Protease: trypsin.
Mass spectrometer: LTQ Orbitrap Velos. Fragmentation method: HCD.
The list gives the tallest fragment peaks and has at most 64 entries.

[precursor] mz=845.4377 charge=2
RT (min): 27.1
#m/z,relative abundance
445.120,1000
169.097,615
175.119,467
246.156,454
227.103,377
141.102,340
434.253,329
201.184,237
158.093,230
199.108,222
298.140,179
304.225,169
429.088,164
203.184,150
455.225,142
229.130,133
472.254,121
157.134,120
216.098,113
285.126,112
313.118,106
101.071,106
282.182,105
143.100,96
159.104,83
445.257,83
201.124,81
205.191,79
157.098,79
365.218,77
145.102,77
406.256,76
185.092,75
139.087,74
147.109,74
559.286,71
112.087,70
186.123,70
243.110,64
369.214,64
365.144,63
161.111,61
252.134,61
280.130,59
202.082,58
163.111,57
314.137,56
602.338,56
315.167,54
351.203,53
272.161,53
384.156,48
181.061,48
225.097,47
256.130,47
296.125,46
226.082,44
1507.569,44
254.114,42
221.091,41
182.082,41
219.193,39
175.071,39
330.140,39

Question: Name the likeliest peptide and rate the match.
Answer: (itraq8)-EPAISSQNSPEAR - secure, 99%

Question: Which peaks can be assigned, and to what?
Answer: y1+ 175.119, y2+ 246.156, b1+ 434.253, y1-NH3+ 158.093, int(PEA) 298.140, y4-NH3+ 455.225, y2-NH3+ 229.130, y4+ 472.254, imm Q 101.071, int(PAI) 282.182, a1+ 406.256, y5+ 559.286, imm R-NH3 112.087, int(PAIS) 369.214, int(PEA-H2O) 280.130, int(SPE) 314.137, b3+ 602.338, int(AIS) 272.161, int(SPE-H2O) 296.125, int(SQN) 330.140

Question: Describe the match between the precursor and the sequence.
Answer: The theoretical m/z is 845.4391, which gives an error of -1.6 ppm.

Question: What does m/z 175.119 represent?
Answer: What appears at m/z 175.119 is y1+, namely the last residue (R), charge 1+.

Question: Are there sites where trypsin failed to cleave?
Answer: No missed sites.